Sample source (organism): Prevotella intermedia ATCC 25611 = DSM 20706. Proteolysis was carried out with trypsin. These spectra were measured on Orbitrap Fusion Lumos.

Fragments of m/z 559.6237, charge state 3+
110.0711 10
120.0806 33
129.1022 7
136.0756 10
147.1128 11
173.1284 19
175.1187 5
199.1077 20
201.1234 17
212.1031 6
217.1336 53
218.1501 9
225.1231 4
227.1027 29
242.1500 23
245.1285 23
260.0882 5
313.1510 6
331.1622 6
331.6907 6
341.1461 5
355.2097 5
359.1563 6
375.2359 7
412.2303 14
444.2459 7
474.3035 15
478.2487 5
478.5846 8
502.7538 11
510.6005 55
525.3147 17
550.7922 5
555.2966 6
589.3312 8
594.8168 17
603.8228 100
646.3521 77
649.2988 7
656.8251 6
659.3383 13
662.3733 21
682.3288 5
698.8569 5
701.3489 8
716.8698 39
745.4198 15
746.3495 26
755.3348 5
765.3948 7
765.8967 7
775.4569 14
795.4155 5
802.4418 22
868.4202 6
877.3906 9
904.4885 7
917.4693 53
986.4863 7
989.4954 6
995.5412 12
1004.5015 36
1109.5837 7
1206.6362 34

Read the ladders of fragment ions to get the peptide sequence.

In neutral form, the 3+ precursor at m/z 559.6237 has a mass of 1675.849 Da.

y series, read from the C-terminus, beginning at water plus a proton (19.018):
y1 147.1128: +128.0950 = K
y2 218.1501: +71.0373 = A
y3 355.2097: +137.0596 = H
y4 412.2303: +57.0206 = G
y5 525.3147: +113.0844 = L/I
y6 662.3733: +137.0586 = H
y7 775.4569: +113.0836 = L/I
y9 995.5412: +220.0843 = a gap that fits G + Y (order open)
y10 1109.5837: +114.0425 = N
y11 1206.6362: +97.0525 = P
Delta mass, final y ion to intact peptide (MH+): 470.22 = a gap of unknown composition

Together the steps give [gap 470.22]PN[gap 220.0843]LHLGHAK, with each open stretch written as its mass. L is written for L/I.

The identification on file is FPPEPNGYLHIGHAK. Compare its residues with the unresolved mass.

470.22 Da is FPPE, whose residues add up to 470.217.
220.0843 Da is GY, whose residues add up to 220.085.
The whole peptide comes to 1675.847 Da, against 1675.849 measured.

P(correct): 99%
Labelled peaks: y(11)++ 603.8228, y(14)+++ 510.6005, a(2) 217.1336, y(13)++ 716.8698, y(11) 1206.6362, imm. F 120.0806, internal PE 227.1027, b(2) 245.1285, y(6) 662.3733, internal PE-CO 199.1077, y(2)-NH3 201.1234, y(5) 525.3147, y(4) 412.2303, y(7) 775.4569, y(12)-H2O++ 659.3383, y(9) 995.5412, y(1) 147.1128, imm. H 110.0711, imm. Y 136.0756, y(2) 218.1501, y(13)+++ M+1 478.5846, y(1)-H2O 129.1022, y(14)++ M+1 765.8967, y(10) 1109.5837, y(14)++ 765.3948, y(6)++ 331.6907, internal PN 212.1031, y(10)++ 555.2966, internal EPN 341.1461, y(13)+++ 478.2487, y(3) 355.2097, internal PNGYLH 682.3288